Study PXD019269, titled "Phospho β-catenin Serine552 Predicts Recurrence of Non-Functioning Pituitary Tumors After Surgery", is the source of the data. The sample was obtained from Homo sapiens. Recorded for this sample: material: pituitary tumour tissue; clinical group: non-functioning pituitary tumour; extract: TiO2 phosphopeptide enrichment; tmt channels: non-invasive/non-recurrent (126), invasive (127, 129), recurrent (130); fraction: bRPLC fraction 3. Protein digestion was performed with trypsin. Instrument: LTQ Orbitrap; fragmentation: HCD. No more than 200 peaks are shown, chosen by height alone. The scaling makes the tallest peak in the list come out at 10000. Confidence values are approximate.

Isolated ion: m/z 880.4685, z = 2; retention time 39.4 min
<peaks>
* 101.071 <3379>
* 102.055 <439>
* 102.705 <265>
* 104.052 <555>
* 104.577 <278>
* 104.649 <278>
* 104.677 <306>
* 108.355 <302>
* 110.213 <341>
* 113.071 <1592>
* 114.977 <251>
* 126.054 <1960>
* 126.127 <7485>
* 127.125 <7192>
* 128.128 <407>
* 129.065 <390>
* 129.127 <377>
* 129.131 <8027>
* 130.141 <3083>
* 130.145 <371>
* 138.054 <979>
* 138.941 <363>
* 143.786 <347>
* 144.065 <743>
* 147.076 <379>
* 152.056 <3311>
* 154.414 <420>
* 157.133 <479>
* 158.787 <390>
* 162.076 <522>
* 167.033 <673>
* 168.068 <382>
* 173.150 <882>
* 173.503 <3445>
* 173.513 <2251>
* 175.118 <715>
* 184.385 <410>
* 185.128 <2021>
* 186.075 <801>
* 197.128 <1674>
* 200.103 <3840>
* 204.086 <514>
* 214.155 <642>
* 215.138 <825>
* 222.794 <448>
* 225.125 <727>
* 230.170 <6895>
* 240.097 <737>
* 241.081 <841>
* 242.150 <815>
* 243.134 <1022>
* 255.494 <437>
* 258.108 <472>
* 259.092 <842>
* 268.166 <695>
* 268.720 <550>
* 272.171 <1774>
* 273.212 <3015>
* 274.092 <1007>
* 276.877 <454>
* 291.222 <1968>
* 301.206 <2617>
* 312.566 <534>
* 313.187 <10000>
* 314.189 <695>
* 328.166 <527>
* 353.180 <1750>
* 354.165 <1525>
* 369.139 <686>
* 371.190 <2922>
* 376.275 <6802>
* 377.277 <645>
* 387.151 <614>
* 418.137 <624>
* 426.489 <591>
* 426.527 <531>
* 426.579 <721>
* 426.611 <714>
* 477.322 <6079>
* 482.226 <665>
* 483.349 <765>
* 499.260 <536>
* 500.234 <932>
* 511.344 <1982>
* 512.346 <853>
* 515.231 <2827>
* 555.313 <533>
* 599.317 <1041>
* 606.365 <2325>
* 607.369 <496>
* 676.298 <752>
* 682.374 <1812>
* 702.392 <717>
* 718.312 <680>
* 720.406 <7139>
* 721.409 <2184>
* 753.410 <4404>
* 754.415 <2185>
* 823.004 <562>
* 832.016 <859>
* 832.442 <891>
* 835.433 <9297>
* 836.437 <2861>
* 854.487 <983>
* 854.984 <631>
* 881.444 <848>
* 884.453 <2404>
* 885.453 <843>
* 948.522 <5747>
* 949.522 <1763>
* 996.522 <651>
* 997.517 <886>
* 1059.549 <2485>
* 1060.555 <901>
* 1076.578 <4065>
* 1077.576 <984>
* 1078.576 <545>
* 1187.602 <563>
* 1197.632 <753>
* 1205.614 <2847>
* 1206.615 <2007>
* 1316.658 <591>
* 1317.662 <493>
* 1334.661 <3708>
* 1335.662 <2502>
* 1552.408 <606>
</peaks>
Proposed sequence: IAQLEEQLDNETK(tmt)
Reliability: 99%
PTMs: a TMT 6/10/11-plex tag on K13; Calculated mass: 1758.9202 Da; Error: +1.2 ppm; Explained intensity: 65%; Bond coverage: 11 of 12; Protein match: Myosin-9 (MYH9, P35579); Observed mass: 1758.922 Da; Order taken from the database: I1-A2
Fragment ions: 101.071 -> Q immonium | 102.055 -> E immonium | 126.127 -> reporter ion | 127.125 -> reporter ion | 128.128 -> reporter ion | 129.127 -> reporter ion | 129.131 -> reporter ion | 130.141 -> reporter ion | 130.145 -> reporter ion | 157.133 -> a2+ | 185.128 -> b2+ | 200.103 -> int(AQ) | 214.155 -> int(QL-CO) | 215.138 -> int(LE-CO) | 225.125 -> int(LE-H2O) | 230.170 -> tag ion | 240.097 -> int(EQ-H2O) | 241.081 -> int(EE-H2O) | 242.150 -> int(QL) | 243.134 -> int(LE) | 258.108 -> int(EQ) | 259.092 -> int(EE) | 313.187 -> b3+ | 314.189 -> b3+ 13C | 353.180 -> int(QLE-H2O) | 369.139 -> int(EEQ-H2O) | 371.190 -> int(QLE) | 376.275 -> y1+ | 377.277 -> y1+ 13C | 387.151 -> int(EEQ) | 477.322 -> y2+ | 500.234 -> int(QLEE) | 555.313 -> b5+ | 606.365 -> y3+ | 607.369 -> y3+ 13C | 702.392 -> y4-H2O+ | 720.406 -> y4+ | 721.409 -> y4+ 13C | 835.433 -> y5+ | 836.437 -> y5+ 13C | 948.522 -> y6+ | 949.522 -> y6+ 13C | 1059.549 -> y7-NH3+ | 1060.555 -> y7-NH3+ 13C | 1076.578 -> y7+ | 1077.576 -> y7+ 13C | 1078.576 -> y7+ 13C2 | 1187.602 -> y8-H2O+ | 1205.614 -> y8+ | 1206.615 -> y8+ 13C | 1316.658 -> y9-H2O+ | 1317.662 -> y9-H2O+ 13C | 1334.661 -> y9+ | 1335.662 -> y9+ 13C